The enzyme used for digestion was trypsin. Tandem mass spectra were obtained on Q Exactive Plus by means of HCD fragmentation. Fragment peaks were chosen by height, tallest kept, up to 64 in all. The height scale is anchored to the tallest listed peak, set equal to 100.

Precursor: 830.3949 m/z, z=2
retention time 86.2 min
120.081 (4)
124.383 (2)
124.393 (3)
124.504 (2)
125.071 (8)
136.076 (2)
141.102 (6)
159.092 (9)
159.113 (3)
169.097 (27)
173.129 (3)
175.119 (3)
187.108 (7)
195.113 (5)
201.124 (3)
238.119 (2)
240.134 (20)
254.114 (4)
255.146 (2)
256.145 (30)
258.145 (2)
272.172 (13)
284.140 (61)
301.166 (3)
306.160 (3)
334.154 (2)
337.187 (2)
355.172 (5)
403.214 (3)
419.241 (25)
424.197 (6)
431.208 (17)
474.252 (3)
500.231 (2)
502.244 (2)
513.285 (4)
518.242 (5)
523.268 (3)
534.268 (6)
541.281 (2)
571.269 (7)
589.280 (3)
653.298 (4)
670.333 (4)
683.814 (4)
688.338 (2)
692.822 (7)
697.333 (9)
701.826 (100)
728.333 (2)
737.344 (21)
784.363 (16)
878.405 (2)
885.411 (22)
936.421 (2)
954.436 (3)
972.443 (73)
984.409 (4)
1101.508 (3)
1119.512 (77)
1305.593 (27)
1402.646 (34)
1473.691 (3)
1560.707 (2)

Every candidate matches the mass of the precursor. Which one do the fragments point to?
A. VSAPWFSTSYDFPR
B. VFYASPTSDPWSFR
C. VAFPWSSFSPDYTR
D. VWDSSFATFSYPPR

Choice A (VSAPWFSTSYDFPR).

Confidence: 99%
Assignments:
mz,ion
175.12,y1
272.17,y2
419.24,y3
534.27,y4
697.33,y5
784.36,y6
885.41,y7
972.44,y8
1119.51,y9
1305.59,y10
653.30,y10++
1402.65,y11
701.83,y11++
1473.69,y12
737.34,y12++
1560.71,y13
187.11,b2
258.15,b3
541.28,b5
255.15,y2-NH3
954.44,y8-H2O
1101.51,y9-H2O
692.82,y11-H2O++
728.33,y12-H2O++
169.10,b2-H2O
240.13,b3-H2O
337.19,b4-H2O
523.27,b5-H2O
670.33,b6-H2O
159.11,a2
513.29,a5
256.15,int PW-CO
284.14,int PW
306.16,int WF-CO
334.15,int WF
431.21,int PWF
502.24,int APWF
518.24,int PWFS
120.08,imm. F
136.08,imm. Y
159.09,imm. W